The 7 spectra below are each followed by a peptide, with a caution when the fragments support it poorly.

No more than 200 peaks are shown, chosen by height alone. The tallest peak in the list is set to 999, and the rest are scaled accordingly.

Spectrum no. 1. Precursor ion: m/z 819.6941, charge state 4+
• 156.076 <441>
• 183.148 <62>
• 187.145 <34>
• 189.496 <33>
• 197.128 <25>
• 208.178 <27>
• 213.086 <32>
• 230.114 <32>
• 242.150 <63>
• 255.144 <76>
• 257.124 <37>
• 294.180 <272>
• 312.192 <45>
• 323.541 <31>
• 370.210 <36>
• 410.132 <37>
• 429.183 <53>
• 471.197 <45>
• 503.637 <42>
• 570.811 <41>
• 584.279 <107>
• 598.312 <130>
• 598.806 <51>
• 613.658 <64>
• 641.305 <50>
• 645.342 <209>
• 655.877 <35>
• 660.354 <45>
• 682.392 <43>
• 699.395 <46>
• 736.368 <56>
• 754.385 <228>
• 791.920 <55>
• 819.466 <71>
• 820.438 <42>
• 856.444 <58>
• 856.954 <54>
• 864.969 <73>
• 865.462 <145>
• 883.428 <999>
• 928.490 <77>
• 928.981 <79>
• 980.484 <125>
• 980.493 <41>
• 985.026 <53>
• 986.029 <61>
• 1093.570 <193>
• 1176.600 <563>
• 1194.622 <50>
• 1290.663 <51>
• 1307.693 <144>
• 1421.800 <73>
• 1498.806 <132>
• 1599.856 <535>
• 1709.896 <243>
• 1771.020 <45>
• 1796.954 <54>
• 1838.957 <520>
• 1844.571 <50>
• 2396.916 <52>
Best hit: DFAHLGLEPITLLQQTTSGLAHLHSLNIVH, probability 0.99
What each peak is:
mz,ion
883.428,b8
1176.600,b11-18
1599.856,y15
1838.957,y17-17
156.076,y1
294.180,int PIT-18
1709.896,y16-18
754.385,b7
645.342,b12-18^2
1093.570,b10
865.462,b24^3
1307.693,b12
1498.806,y14
980.484,b9
584.279,b5
928.490,y17^2
255.144,y2
242.150,int LQ
736.368,b7-18
791.920,y15-17^2
985.026,y18^2
1194.622,b11
641.305,b6
699.395,y13^2
312.192,int PIT
471.197,b4
682.392,y6
570.811,y10^2
257.124,int QQ
370.210,int LQQ
655.877,y12^2
230.114,int QT

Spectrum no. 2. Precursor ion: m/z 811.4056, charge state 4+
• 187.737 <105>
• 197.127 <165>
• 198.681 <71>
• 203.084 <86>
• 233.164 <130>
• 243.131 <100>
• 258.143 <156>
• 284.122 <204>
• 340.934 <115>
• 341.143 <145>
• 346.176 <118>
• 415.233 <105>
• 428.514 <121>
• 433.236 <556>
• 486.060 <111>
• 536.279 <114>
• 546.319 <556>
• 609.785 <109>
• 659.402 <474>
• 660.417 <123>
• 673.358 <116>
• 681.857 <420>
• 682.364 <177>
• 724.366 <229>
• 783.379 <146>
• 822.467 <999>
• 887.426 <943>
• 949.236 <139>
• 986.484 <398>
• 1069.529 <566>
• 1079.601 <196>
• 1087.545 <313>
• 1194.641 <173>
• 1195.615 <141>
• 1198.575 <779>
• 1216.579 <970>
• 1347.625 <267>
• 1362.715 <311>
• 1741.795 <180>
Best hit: PVIEGPMYVTEMAFLSDPADGSLYILGTQK, probability 0.90
What each peak is:
mz,ion
822.467,y7
1216.579,b11
887.426,b8
1198.575,b11-18
1069.529,b10-18
433.236,y4
546.319,y5
659.402,y6
681.857,y13^2
986.484,b9
1087.545,b10
1362.715,y13
1347.625,b12
724.366,b7
284.122,int EGP
1079.601,y10
682.364,y13^2 isotope
1194.641,y11
197.127,b2
258.143,y2-17
341.143,int PADG
673.358,y13-17^2
415.233,y4-18
243.131,int IE
203.084,int MA

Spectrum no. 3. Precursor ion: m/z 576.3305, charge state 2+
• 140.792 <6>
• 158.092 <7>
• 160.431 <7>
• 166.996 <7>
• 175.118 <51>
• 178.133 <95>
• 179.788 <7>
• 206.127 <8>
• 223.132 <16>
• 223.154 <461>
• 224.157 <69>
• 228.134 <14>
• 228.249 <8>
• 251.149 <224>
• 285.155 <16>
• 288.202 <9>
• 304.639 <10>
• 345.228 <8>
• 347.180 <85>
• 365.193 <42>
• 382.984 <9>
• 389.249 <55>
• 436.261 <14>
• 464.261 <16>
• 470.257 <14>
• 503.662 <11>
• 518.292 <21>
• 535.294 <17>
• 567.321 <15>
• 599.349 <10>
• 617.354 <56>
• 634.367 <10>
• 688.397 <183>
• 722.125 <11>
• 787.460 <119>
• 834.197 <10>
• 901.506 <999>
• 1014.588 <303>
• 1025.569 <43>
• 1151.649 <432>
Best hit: HINVAVETLR, probability 0.99
What each peak is:
mz,ion
901.506,y8
223.154,a2
1151.649,prec
1014.588,y9
251.149,b2
688.397,y6
787.460,y7
347.180,b3-18
224.157,a2 isotope
617.354,y5
389.249,y3
175.118,y1
365.193,b3
518.292,y4
535.294,b5
464.261,b4
285.155,int NVA
567.321,prec-18^2
436.261,a4
228.134,int IN
634.367,b6
599.349,y5-18
288.202,y2
158.092,y1-17

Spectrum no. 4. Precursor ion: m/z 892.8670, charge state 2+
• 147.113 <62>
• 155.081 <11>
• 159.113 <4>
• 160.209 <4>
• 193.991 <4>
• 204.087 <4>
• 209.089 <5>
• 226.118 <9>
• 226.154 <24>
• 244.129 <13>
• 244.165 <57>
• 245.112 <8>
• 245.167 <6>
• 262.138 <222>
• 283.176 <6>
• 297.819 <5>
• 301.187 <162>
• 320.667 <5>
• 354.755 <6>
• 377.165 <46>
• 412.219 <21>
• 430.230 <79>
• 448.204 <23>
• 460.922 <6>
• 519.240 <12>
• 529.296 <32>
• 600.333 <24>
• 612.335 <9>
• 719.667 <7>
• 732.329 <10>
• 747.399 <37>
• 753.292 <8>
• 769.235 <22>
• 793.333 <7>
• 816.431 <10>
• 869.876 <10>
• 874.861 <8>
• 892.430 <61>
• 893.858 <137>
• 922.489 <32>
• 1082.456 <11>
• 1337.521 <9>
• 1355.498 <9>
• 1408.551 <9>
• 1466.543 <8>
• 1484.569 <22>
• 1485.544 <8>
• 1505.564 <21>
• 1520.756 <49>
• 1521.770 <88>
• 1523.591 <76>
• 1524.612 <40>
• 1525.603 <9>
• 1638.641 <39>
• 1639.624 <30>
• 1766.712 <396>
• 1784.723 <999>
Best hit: (+27.99)-CCAADDKEACFAVEGPK, probability 0.35
What each peak is:
mz,ion
1784.723,prec
301.187,y3
430.230,y4
147.113,y1
244.165,y2
747.399,y7
529.296,y5
600.333,y6
226.154,y2-18
412.219,y4-18
1355.498,b13
1466.543,b14-18
283.176,y3-18
245.167,y2 isotope

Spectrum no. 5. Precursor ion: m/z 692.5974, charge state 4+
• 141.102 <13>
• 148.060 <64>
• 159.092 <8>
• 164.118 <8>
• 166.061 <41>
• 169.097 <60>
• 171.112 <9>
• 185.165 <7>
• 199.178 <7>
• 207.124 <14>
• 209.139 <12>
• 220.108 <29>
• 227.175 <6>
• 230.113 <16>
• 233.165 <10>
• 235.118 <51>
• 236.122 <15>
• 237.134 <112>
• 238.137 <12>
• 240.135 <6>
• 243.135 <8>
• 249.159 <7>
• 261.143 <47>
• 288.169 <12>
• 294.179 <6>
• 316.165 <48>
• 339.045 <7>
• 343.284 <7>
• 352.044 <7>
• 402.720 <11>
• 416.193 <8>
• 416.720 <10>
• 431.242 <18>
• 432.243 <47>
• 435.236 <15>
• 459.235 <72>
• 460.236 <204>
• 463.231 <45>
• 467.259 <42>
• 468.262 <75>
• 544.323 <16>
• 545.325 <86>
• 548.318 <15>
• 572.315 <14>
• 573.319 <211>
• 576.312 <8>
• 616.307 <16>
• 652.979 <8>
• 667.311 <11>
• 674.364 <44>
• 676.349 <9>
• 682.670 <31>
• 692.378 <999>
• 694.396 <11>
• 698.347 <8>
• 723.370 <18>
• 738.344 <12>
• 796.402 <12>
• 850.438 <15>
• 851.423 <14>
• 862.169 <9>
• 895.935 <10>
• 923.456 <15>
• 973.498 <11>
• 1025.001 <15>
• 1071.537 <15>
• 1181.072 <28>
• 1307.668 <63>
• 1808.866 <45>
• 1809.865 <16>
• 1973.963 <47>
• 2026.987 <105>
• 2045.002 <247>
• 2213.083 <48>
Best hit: VHPTLGSGTAETRPPENTQAPAFFLE, probability 0.90
What each peak is:
mz,ion
2045.002,b20
237.134,b2
2026.987,b20-18
148.060,y1
1307.668,b13
316.165,int PAF
2213.083,b22
261.143,y2
1973.963,b19
463.231,int PAFF
674.364,b7-18
723.370,y6
230.113,int GTA
548.318,b5
1071.537,b21^2
923.456,b18^2
435.236,b4
850.438,b9
209.139,a2
238.137,b2 isotope
416.720,b9-18^2
243.135,y2-18
240.135,int APA

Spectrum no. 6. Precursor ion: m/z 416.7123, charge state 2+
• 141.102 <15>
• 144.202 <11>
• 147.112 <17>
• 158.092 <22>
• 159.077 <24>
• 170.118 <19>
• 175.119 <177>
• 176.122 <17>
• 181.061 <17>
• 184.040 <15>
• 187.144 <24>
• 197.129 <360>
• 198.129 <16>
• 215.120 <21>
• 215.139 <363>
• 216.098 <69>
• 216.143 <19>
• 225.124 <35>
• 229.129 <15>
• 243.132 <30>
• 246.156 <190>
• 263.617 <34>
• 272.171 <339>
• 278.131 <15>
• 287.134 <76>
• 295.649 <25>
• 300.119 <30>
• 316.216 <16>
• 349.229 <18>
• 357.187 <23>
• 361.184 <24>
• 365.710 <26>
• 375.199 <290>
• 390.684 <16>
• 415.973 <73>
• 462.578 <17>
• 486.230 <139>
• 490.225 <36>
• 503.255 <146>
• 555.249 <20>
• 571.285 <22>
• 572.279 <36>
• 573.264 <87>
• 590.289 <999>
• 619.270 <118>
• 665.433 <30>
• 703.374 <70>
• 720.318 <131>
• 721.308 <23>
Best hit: EISQEAR, probability 0.99
What each peak is:
mz,ion
590.289,y5
215.139,a2
375.199,y3
246.156,y2
175.119,y1
503.255,y4
486.230,y4-17
573.264,y5-17
287.134,y5-17^2
703.374,y6
216.098,int SQ
572.279,y5-18
225.124,b2-18
243.132,b2
295.649,y5^2
357.187,y3-18
158.092,y1-17
216.143,a2 isotope
176.122,y1 isotope
229.129,y2-17

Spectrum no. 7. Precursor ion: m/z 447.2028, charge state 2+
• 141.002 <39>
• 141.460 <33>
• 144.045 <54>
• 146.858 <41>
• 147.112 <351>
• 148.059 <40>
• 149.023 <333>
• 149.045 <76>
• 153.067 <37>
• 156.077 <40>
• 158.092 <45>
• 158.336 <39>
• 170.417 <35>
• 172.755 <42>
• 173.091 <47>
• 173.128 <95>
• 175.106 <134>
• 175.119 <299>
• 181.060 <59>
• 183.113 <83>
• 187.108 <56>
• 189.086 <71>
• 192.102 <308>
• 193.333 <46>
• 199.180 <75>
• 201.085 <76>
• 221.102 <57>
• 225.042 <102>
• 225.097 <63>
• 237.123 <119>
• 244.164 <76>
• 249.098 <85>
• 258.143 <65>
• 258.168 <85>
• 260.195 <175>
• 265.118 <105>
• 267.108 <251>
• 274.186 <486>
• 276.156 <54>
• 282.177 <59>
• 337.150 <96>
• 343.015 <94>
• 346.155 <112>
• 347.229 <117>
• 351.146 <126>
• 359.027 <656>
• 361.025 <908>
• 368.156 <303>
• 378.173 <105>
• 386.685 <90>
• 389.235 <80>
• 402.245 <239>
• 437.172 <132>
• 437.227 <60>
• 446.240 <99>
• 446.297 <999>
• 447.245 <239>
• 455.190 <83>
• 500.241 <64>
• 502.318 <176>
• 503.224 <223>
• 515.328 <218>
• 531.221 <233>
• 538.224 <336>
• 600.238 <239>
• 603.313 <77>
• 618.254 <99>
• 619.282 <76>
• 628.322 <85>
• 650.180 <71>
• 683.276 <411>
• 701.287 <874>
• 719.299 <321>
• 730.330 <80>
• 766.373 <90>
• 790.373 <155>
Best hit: YTEHSTVG, probability 0.99
What each peak is:
mz,ion
701.287,b6-18
719.299,b6
368.156,int TEH
600.238,b5-18
531.221,b4
503.224,a4
175.106,y2
351.146,b6-18^2
237.123,a2
265.118,b2
618.254,b5
455.190,int TEHS
730.330,y7
258.143,y3-18
500.241,y5
276.156,y3

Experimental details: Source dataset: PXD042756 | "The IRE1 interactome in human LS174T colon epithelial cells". The sample was sourced from Homo sapiens. The digest was prepared with trypsin. The mass spectrometer used for acquisition was Q Exactive. Fragment m/z values are singly charged equivalents where a charge could be assigned, and as recorded otherwise.